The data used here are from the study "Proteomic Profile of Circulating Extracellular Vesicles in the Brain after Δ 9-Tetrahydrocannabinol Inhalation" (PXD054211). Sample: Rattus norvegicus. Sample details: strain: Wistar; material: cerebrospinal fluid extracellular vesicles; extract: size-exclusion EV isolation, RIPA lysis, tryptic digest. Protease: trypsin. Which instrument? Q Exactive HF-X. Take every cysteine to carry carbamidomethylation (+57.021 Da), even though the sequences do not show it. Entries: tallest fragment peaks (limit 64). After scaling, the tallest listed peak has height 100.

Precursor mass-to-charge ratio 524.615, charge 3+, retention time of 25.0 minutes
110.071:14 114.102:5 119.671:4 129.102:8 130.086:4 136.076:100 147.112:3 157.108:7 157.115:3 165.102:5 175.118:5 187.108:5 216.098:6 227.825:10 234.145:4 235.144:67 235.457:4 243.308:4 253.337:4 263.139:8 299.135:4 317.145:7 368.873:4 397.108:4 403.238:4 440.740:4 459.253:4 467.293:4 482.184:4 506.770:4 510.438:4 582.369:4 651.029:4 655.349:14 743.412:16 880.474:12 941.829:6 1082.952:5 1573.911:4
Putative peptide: YVTSQIHGARPGASK (strong, 90%)
Modifications: none; Molecular formula: C68H110N22O21; Bond coverage: 6 of 14; Protein: von Willebrand factor (Vwf, F1M957); Position in protein: 1780-1794; Protein's organism: Rattus norvegicus; Residues whose order the peaks leave open: Y1-V2, T3-I6, G8-R10, P11-A13
Fragment annotation: 110.071 immonium H, 129.102 y1-H2O, 130.086 y1-NH3, 136.076 immonium Y, 147.112 y1, 216.098 int(SQ), 234.145 y2, 235.144 a2, 263.139 b2, 299.135 int(TSQ-H2O), 317.145 int(TSQ), 440.740 y9++, 459.253 y5, 655.349 y13++, 743.412 y8, 880.474 y9